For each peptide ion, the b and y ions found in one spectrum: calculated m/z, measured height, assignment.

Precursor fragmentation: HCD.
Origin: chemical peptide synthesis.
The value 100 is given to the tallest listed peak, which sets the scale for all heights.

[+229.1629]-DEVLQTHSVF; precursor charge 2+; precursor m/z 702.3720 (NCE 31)
166.086	4 <y1>
345.197	4 <b1>
474.240	10 <b2>
489.246	10 <y4>
526.782	46 <b7++>
570.298	100 <b8++>
573.308	28 <b3>
590.293	3 <y5>
619.833	19 <b9++>
686.392	38 <b4>
814.451	62 <b5>
915.498	84 <b6>
1052.557	4 <b7>

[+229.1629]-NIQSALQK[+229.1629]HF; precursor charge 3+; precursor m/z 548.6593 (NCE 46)
166.086	2 <y1>
303.145	35 <y2>
330.705	1 <y3++>
344.213	100 <b1>
451.276	1 <y5++>
457.297	78 <b2>
585.356	64 <b3>
660.403	13 <y3>
671.416	6 <b8++>
672.388	57 <b4>
743.425	36 <b5>
788.462	6 <y4>
856.509	11 <b6>
901.546	3 <y5>
972.583	1 <y6>
984.568	6 <b7>

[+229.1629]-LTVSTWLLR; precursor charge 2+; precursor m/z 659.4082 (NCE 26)
175.119	95 <y1>
343.254	80 <b1>
444.302	26 <b2>
543.370	22 <b3>
630.402	19 <b4>
731.450	29 <b5>
775.446	37 <y6>
874.515	27 <y7>
917.529	45 <b6>
975.562	100 <y8>
1030.613	60 <b7>
1143.698	74 <b8>

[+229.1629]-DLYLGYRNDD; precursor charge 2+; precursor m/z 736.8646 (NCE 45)
134.045	2 <y1>
249.072	5 <y2>
345.197	100 <b1>
363.115	3 <y3>
458.281	54 <b2>
519.216	3 <y4>
555.811	2 <b7++>
621.345	45 <b3>
670.346	1 <b9++>
682.279	1 <y5>
734.429	12 <b4>
739.301	4 <y6>
791.450	19 <b5>
954.513	2 <b6>
1015.448	2 <y8>
1128.532	8 <y9>

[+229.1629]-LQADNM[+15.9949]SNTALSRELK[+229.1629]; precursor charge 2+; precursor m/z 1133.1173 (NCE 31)
343.254	38 <b1>
376.276	29 <y1>
471.313	31 <b2>
489.360	17 <y2>
542.350	12 <b3>
618.402	8 <y3>
630.877	6 <y9++>
657.377	100 <b4>
771.420	14 <b5>
774.503	8 <y4>
804.932	77 <y12++>
824.420	5 <b13++>
861.536	18 <y5>
888.941	13 <b14++>
897.964	5 <y14++>
918.455	7 <b6>
945.483	13 <b15++>
961.994	14 <y15++>
974.620	7 <y6>
1005.487	5 <b7>
1045.657	10 <y7>
1146.704	7 <y8>
1260.747	11 <y9>
1291.615	5 <b10>
1347.779	12 <y10>
1404.699	7 <b11>
1494.815	5 <y11>
1608.858	26 <y12>
1723.885	4 <y13>
1776.875	5 <b14>

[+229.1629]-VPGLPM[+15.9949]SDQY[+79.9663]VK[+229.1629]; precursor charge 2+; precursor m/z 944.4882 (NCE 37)
329.239	100 <b1>
376.276	36 <y1>
426.291	2 <b2>
475.344	14 <y2>
483.313	16 <b3>
596.397	26 <b4>
646.793	11 <y8++>
718.374	8 <y3>
780.373	4 <y11++>
846.432	5 <y4>
961.459	7 <y5>
1042.544	1 <b8>
1048.491	9 <y6>
1292.579	3 <y8>
1559.738	3 <y11>

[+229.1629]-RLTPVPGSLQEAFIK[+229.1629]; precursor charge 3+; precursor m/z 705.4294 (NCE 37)
193.639	1 <b1++>
300.705	4 <b3++>
318.718	1 <y3++>
349.232	4 <b4++>
376.276	100 <y1>
386.271	7 <b1>
398.766	24 <b5++>
447.292	9 <b6++>
475.803	18 <b7++>
489.360	71 <y2>
499.355	3 <b2>
519.319	52 <b8++>
575.861	26 <b9++>
600.403	7 <b3>
636.428	63 <y3>
639.890	50 <b10++>
659.882	7 <y10++>
697.456	3 <b4>
704.411	49 <b11++>
707.465	55 <y4>
739.930	21 <b12++>
796.524	36 <b5>
813.464	4 <b13++>
836.508	34 <y5>
950.598	5 <b7>
964.567	14 <y6>
1037.630	11 <b8>
1077.651	2 <y7>
1150.715	8 <b9>
1164.683	1 <y8>
1221.704	2 <y9>
1278.773	2 <b10>
1318.757	4 <y10>
1407.816	2 <b11>
1478.853	1 <b12>

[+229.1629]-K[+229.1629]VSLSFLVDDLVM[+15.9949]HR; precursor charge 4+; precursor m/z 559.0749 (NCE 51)
156.593	1 <y2++>
175.119	38 <y1>
279.644	1 <y4++>
294.218	11 <b1++>
312.178	18 <y2>
343.752	15 <b2++>
387.268	83 <b3++>
443.810	52 <b4++>
459.213	6 <y3>
487.326	100 <b5++>
558.282	4 <y4>
560.860	18 <b6++>
587.428	5 <b1>
617.402	4 <b7++>
671.366	1 <y5>
686.497	2 <b2>
773.529	4 <b3>
886.613	3 <b4>
973.645	5 <b5>

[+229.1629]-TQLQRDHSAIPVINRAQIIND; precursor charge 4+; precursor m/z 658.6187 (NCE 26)
134.045	11 <y1>
248.088	53 <y2>
361.172	11 <y3>
399.218	5 <b8+++>
422.897	11 <b9+++>
460.591	16 <b10+++>
486.277	5 <b6++>
492.942	5 <b11+++>
626.854	5 <y11++>
633.841	32 <b9++>
653.708	16 <b15+++>
677.387	11 <b16+++>
690.383	79 <b10++>
720.073	63 <b17+++>
757.768	100 <b18+++>
795.462	95 <b19+++>
833.477	16 <b20+++>

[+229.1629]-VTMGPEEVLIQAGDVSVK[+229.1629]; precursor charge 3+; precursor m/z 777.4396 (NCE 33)
376.276	91 <y1>
475.344	36 <y2>
561.327	9 <b3>
562.376	91 <y3>
618.348	27 <b4>
661.445	27 <y4>
833.493	100 <y6>
844.444	27 <b6>
904.530	55 <y7>
973.486	73 <b7>
1032.589	27 <y8>
1072.555	64 <b8>
1145.673	9 <y9>
1185.639	55 <b9>
1298.723	27 <b10>

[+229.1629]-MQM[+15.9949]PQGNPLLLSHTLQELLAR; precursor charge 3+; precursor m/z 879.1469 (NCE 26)
636.305	50 <b3>
802.480	50 <y14++>
943.557	100 <y8>
1032.480	100 <b7>
1080.616	50 <y9>
1167.648	100 <y10>
1280.732	50 <y11>

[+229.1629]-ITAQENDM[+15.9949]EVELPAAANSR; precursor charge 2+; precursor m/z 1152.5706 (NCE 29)
175.119	8 <y1>
343.254	46 <b1>
376.194	8 <y3>
444.302	23 <b2>
447.231	15 <y4>
515.339	23 <b3>
518.268	15 <y5>
643.398	23 <b4>
686.358	100 <y7>
772.440	31 <b5>
799.442	46 <y8>
886.483	15 <b6>
928.485	23 <y9>
1001.510	62 <b7>
1027.553	23 <y10>
1156.596	8 <y11>
1277.588	15 <b9>
1303.631	23 <y12>
1376.656	15 <b10>
1505.699	23 <b11>
1532.701	15 <y14>
1618.783	31 <b12>

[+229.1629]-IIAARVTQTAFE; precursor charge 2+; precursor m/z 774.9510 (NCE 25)
148.060	3 <y1>
295.129	18 <y2>
343.254	30 <b1>
366.166	2 <y3>
427.295	2 <b6++>
456.338	12 <b2>
467.214	5 <y4>
477.819	2 <b7++>
527.375	5 <b3>
541.848	4 <b8++>
592.372	13 <b9++>
595.272	3 <y5>
598.413	2 <b4>
627.890	61 <b10++>
696.320	2 <y6>
701.424	100 <b11++>
795.388	1 <y7>
853.582	2 <b6>
951.489	2 <y8>
954.630	2 <b7>
1022.527	2 <y9>
1082.688	3 <b8>
1093.564	6 <y10>
1206.648	10 <y11>
1254.773	4 <b10>

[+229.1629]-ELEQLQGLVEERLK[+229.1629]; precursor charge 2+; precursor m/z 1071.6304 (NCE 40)
359.213	100 <b1>
376.276	43 <y1>
472.297	41 <b2>
489.360	24 <y2>
601.339	71 <b3>
645.461	29 <y3>
729.398	66 <b4>
774.503	48 <y4>
827.454	9 <b12++>
842.482	28 <b5>
903.546	8 <y5>
970.541	24 <b6>
1002.615	14 <y6>
1027.562	22 <b7>
1115.699	7 <y7>
1140.646	17 <b8>
1172.720	33 <y8>
1300.779	26 <y9>
1413.863	20 <y10>
1541.921	15 <y11>
1670.964	7 <y12>
1784.048	9 <y13>